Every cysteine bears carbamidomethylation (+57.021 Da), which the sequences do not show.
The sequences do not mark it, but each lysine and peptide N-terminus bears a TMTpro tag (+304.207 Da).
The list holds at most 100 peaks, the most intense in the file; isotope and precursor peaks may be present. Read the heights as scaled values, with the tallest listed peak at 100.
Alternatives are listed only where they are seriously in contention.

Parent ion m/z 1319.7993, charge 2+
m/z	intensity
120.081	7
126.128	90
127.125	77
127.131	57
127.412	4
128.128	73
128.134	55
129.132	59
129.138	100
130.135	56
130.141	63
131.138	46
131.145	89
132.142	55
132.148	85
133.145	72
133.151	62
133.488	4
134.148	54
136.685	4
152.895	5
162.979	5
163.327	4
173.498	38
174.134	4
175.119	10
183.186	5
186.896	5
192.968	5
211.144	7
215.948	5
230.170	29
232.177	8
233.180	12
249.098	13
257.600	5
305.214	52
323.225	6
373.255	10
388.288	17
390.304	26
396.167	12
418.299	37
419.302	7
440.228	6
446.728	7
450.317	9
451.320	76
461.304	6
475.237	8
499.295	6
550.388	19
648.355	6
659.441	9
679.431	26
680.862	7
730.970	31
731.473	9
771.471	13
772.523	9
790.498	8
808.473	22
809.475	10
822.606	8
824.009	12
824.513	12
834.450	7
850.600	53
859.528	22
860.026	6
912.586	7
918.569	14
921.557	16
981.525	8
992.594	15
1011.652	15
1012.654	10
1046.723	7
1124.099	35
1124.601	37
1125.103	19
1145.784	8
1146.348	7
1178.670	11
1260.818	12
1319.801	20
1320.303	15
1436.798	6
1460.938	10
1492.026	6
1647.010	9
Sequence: IKPVVDSLWALEEVK
Confidence in the match: 99%
PTMs: only the fixed ones
Error: -3.3 ppm
Bonds covered: 12 of 14
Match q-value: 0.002
Taxon: Rattus norvegicus
Observed mass: 2637.584 Da
Residues whose order the peaks leave open: P3-V4, S7-L8
Annotated peaks:
| m/z | ion |
|---|---|
| 126.128 | tag reporter |
| 127.125 | tag reporter |
| 127.131 | tag reporter |
| 128.128 | tag reporter |
| 128.134 | tag reporter |
| 129.132 | tag reporter |
| 129.138 | tag reporter |
| 130.135 | tag reporter |
| 130.141 | tag reporter |
| 131.138 | tag reporter |
| 131.145 | tag reporter |
| 132.142 | tag reporter |
| 132.148 | tag reporter |
| 133.145 | tag reporter |
| 133.151 | tag reporter |
| 134.148 | tag reporter |
| 305.214 | tag ion |
| 390.304 | a1 |
| 418.299 | b1 |
| 419.302 | b1 13C |
| 451.320 | y1 |
| 550.388 | y2 |
| 679.431 | y3 |
| 730.970 | b8²⁺ |
| 731.473 | b8²⁺ 13C |
| 808.473 | y4 |
| 809.475 | y4 13C |
| 822.606 | a2 |
| 824.009 | b9²⁺ |
| 824.513 | b9²⁺ 13C |
| 850.600 | b2 |
| 859.528 | b10²⁺ |
| 860.026 | b10²⁺ 13C |
| 921.557 | y5 |
| 992.594 | y6 |
| 1046.723 | b4 |
| 1145.784 | b5 |
| 1178.670 | y7 |
| 1260.818 | b6 |
| 1319.801 | p²⁺ |
| 1320.303 | p²⁺ 13C |
| 1460.938 | b8 |
| 1647.010 | b9 |

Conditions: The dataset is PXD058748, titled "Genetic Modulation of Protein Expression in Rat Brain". Sample species: Rattus norvegicus. Conditions of this sample: material: whole brain. Protease for the digest: trypsin. MS2 spectra: HCD, acquired on Orbitrap Fusion.